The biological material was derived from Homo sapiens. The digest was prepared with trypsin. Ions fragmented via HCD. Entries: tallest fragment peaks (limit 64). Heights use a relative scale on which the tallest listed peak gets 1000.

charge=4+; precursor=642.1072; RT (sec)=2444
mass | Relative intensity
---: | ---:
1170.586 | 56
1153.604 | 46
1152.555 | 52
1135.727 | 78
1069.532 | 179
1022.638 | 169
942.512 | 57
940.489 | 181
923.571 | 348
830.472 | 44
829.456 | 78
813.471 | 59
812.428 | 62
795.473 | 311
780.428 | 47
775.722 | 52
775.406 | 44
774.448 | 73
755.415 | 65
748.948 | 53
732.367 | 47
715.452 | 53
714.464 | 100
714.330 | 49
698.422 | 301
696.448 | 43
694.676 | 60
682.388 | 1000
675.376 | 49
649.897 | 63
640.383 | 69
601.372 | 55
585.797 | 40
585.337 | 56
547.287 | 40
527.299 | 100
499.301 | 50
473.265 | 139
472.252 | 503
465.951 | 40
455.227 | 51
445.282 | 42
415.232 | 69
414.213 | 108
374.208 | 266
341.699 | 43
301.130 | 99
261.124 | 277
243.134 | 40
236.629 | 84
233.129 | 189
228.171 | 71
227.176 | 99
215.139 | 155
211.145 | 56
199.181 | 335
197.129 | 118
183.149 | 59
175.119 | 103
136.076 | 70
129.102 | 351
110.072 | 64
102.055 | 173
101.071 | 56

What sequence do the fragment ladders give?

The precursor sits at m/z 642.1072 with charge 4+, so the neutral mass is 2564.400 Da.

y ions: C-terminus first, starting mass water plus a proton (19.018):
y1 175.119: +156.101 = R
y? 472.252: +297.133 = a gap that this step does not resolve
y? 585.337: +113.085 = L/I
y? 682.388: +97.051 = P
y? 795.473: +113.085 = L/I
y? 923.571: +128.098 = K
y? 1022.638: +99.067 = V
y? 1135.727: +113.089 = L/I
Whole peptide (MH+) minus the last y ion: 1429.68 = a gap that this step does not resolve

b series, read from the N-terminus, starting from a proton (1.007):
b2 227.176: +226.169 = a gap consistent with L/I + L/I
b4 527.299: +300.123 = a gap that may be H + Y, or N + W (this step gives no order)
b5 640.383: +113.084 = L/I
b6 755.415: +115.032 = D
b7 812.428: +57.013 = G
b8 940.489: +128.061 = Q
b9 1069.532: +129.043 = E
b10 1170.586: +101.054 = T

Given the precursor mass, the b ion at 1170.586 and the y ion at 1135.727 break bonds that are 260.10 apart: a gap that may be E + M, or L/I + M(+15.99), or P + Y (this step gives no order)

What the steps support is <226.169><300.123>LDGQET<260.10>LVKLPL<297.133>R; they leave the rest open. Any L could be I.

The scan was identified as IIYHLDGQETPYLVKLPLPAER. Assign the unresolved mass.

II accounts for the 226.169 gap (calc. 226.168).
YH accounts for the 300.123 gap (calc. 300.122).
PY accounts for the 260.10 gap (calc. 260.116).
PAE accounts for the 297.133 gap (calc. 297.132).
Total: 2564.400 Da calculated, 2564.400 Da from the precursor.

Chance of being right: 99%
Peak labels: 682.388 y6; 472.252 y4; 923.571 y8; 199.181 a2; 795.473 y7; 698.422 y12^2; 261.124 PY internal; 374.208 PYL internal; 233.129 PY-CO internal; 940.489 b8; 1069.532 b9; 102.055 E immonium; 1022.638 y9; 414.213 IYH internal; 175.119 y1; 527.299 b4; 227.176 b2; 301.130 YH internal; 236.629 y4^2; 1135.727 y10; 228.171 VK internal; 136.076 Y immonium; 640.383 b5; 755.415 b6; 110.072 H immonium; 649.897 y11^2; 812.428 b7; 813.471 y14^2; 183.149 LP-CO internal; 942.512 b16^2; 211.145 LP internal; 1170.586 b10; 585.337 y5; 101.071 Q immonium; 601.372 PYLVK internal; 748.948 y13^2; 455.227 y4-NH3; 499.301 a4; 780.428 y20^3; 341.699 y6^2; 465.951 y12^3; 585.797 b10^2